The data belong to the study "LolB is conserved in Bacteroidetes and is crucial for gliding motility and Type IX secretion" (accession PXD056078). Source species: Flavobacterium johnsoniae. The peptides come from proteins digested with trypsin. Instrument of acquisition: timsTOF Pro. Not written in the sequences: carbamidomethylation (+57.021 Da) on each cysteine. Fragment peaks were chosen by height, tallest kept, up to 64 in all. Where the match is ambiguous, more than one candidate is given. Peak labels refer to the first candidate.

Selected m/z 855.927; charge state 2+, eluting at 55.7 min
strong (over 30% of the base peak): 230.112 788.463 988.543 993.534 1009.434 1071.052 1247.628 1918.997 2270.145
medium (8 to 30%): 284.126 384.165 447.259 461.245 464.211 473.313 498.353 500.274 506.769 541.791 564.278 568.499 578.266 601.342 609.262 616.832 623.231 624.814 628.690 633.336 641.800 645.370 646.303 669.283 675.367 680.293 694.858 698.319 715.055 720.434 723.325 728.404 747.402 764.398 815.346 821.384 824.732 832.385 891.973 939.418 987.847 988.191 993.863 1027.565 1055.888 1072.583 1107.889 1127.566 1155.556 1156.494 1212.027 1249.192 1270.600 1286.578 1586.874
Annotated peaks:
230.112,y2 +PN
464.211,y4 +YA
723.325,y6 +QM
473.313,b4
675.367,b6 +SD
788.463,b7 +L
988.543,b9 +AE
1247.628,b11 +QM
284.126,y3-NH3
Peptide candidates:
1. IVIFSDLAEQMYAPN, 0.65
Observed mass: 1709.839 Da